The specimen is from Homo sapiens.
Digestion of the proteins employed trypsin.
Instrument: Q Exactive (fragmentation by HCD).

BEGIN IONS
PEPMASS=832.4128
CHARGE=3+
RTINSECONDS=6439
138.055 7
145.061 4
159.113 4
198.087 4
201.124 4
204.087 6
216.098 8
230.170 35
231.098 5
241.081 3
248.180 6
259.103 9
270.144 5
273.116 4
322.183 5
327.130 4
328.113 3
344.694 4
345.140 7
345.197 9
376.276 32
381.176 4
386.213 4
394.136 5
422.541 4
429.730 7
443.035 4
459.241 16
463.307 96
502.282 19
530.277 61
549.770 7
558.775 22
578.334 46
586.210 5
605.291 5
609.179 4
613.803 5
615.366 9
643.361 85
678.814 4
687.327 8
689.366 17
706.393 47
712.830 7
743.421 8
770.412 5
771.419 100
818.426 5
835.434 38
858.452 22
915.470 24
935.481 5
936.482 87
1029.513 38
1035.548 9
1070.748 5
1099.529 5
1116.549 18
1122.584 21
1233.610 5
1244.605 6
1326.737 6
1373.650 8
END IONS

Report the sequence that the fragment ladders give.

The precursor sits at m/z 832.4128 with charge 3+, so the neutral mass is 2494.217 Da.

y ladder as read from the C-terminus, with water plus a proton (19.018) as the base:
y1 376.276: +357.258 = K(+229.16)
y2 463.307: +87.031 = S
y3 578.334: +115.027 = D
y4 706.393: +128.059 = Q
y5 835.434: +129.041 = E
y6 936.482: +101.048 = T
y7 1035.548: +99.066 = V
y8 1122.584: +87.036 = S
Step from the last y ion to MH+: 1372.64 = unidentified residues

b ions: N-terminus first, starting mass one proton (1.007):
b1 345.197: +344.190 = D with the terminal +229.16
b2 459.241: +114.044 = N
b3 530.277: +71.036 = A
b4 643.361: +113.084 = L/I
b5 771.419: +128.058 = Q
b6 858.452: +87.033 = S
b7 915.470: +57.018 = G
b8 1029.513: +114.043 = N
b9 1116.549: +87.036 = S
b10 1244.605: +128.056 = Q
b11 1373.650: +129.045 = E

With a calculated mass of 2494.219 Da, (tmt)-DNALQSGNSQESVTEQDSK(tmt) is the matched peptide. The steps do not tell L from I, so the letters chosen there are not shown by the ladders.

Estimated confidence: 0.99
Annotated peaks:
376.28  y1 +K(tmt)
463.31  y2 +S
578.33  y3 +D
706.39  y4 +Q
835.43  y5 +E
936.48  y6 +T
1035.55  y7 +V
1122.58  y8 +S
345.20  b1 +(tmt)-D
459.24  b2 +N
530.28  b3 +A
643.36  b4 +L
771.42  b5 +Q
858.45  b6 +S
915.47  b7 +G
1029.51  b8 +N
1116.55  b9 +S
1244.61  b10 +Q
1373.65  b11 +E
689.37  y4-NH3
344.69  y4-H2O++
1233.61  y9-H2O
1099.53  b9-NH3
502.28  a3
615.37  a4
743.42  a5
145.06  internal SG
198.09  internal QS-H2O
201.12  internal VT
216.10  internal QS
231.10  internal TE
259.10  internal SGN
327.13  internal SQE-H2O
345.14  internal SQE
230.17  cleaved tag